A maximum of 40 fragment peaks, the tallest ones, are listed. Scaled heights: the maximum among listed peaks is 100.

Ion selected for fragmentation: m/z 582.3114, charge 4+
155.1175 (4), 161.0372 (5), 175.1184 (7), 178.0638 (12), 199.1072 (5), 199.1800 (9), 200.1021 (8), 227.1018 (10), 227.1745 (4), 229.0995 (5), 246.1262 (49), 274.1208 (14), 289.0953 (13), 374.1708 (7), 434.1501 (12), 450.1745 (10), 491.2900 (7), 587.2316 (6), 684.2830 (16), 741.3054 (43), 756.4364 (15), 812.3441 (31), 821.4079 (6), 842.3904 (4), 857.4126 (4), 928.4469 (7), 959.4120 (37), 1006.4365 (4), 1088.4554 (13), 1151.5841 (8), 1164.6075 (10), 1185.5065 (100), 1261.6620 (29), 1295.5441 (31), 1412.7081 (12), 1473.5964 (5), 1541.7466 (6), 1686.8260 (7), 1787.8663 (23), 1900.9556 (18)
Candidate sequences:
1) ILAQITGTEHLKESEADNTKK: low, 60%
Precursor neutral mass: 2325.216 Da
Peak annotations: 1787.8663 y16, 1900.9556 y17, 199.1800 a2, 1686.8260 y15, 227.1745 b2

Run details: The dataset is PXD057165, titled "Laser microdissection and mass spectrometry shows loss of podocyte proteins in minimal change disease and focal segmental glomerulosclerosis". In terms of species, the sample is from Homo sapiens. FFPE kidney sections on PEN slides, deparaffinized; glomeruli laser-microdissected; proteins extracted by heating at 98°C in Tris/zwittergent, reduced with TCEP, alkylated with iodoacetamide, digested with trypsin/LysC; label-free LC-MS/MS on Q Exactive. Sample conditions: material: kidney glomeruli (laser-microdissected, FFPE biopsy); clinical group: control (time zero kidney transplant). Digestion enzyme: trypsin. Source instrument: Q Exactive.